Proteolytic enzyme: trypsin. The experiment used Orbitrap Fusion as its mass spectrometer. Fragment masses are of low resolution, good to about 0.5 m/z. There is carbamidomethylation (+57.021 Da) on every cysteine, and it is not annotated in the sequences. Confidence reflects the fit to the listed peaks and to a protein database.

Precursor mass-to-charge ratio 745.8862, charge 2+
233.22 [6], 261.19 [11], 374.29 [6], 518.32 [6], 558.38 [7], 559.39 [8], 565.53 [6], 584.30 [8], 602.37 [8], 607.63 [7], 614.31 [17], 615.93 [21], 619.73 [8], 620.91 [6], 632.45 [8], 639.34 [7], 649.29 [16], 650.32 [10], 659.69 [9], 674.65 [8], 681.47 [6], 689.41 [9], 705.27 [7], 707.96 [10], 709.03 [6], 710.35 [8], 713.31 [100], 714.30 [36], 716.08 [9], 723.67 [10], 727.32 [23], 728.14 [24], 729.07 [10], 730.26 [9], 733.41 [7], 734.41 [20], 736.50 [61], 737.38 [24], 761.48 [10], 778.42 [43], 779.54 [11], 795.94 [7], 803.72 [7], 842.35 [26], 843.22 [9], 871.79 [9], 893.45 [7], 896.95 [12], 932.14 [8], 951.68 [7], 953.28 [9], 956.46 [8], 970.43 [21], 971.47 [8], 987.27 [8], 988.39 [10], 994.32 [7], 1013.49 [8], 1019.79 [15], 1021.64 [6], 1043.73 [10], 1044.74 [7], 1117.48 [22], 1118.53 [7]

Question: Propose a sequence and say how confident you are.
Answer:
1) IFLFQEPPADGTR (high, 99%)

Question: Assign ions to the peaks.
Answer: 713.31 = y(7) | 842.35 = y(8) | 970.43 = y(9) | 1117.48 = y(10) | 559.39 = y(10)^2 | 615.93 = y(11)^2 | 689.41 = y(12)^2 | 261.19 = b(2) | 374.29 = b(3) | 649.29 = b(5) | 778.42 = b(6) | 632.45 = b(5)-17 | 233.22 = a(2) | 736.50 = prec-18^2 | 714.30 = y(7) 13C | 779.54 = b(6) 13C | 843.22 = y(8) 13C | 971.47 = y(9) 13C | 1118.53 = y(10) 13C

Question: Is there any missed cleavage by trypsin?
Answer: None.

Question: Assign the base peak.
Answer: m/z 713.31 is y(7): the last 7 residues (PPADGTR), charge 1+.

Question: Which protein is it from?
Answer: Major facilitator superfamily (MFS) profile domain-containing protein (KP509_32G070000, A0A8T2QVQ4), residues 463 to 475.

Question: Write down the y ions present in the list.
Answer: y7, y8, y9, y10, y11 and y12.